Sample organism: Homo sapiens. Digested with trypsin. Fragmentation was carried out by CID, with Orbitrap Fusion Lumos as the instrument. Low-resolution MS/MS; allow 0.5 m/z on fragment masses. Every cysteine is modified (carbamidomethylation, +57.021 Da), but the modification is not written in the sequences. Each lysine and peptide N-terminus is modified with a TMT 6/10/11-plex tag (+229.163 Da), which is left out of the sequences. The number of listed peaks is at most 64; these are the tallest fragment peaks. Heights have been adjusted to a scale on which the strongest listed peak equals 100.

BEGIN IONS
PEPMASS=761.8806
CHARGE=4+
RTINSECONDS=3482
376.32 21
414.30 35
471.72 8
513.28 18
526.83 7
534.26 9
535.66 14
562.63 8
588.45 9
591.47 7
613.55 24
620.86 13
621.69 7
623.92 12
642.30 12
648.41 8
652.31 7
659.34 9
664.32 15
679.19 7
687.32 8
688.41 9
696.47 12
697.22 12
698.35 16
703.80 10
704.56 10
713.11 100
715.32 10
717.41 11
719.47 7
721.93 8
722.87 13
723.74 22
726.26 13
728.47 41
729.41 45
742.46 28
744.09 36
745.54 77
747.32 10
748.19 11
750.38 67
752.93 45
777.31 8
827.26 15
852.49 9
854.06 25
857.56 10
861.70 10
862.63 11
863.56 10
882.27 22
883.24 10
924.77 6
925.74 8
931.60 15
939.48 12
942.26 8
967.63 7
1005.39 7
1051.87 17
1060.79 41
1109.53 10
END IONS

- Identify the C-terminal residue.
  Residue: lysine (K).

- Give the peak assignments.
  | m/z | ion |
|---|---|
| 376.32 | y1 +K |
| 513.28 | y2 +H |
| 642.30 | y3 +E |
| 827.26 | y5 +GQ |
| 414.30 | y5(2+) |
| 942.26 | y6 +D |
| 471.72 | y6(2+) |
| 620.86 | y10(2+) |
| 534.26 | b8(2+) |
| 613.55 | b10(2+) +GT |
| 745.54 | b12(2+) +PS(ph) |
| 931.60 | b16(2+) |
| 1051.87 | b19(2+) +LGA |
| 1109.53 | b20(2+) +D |
| 696.47 | b12-H3PO4(2+) |
| 854.06 | b15-H3PO4(2+) |
| 967.63 | b18-H3PO4(2+) |
| 1060.79 | b20-H3PO4(2+) |
| 861.70 | y14(2+) or y15-H3PO4(2+) |

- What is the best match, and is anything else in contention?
  GIREPVSVGTPS(ph)EGEGLGADGQEHK
Confidence: 85%
Not ruled out: GIREPVSVGT(ph)PSEGEGLGADGQEHK (confidence 15%)
The fragments leave the site open.

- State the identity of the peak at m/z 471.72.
  Assignment for m/z 471.72: y6(2+), i.e. the last 6 residues (DGQEHK), charge 2+.

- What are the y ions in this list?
  y1, y2, y3, y5, y6 and y10.

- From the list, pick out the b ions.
  b8, b10, b12, b16, b19 and b20.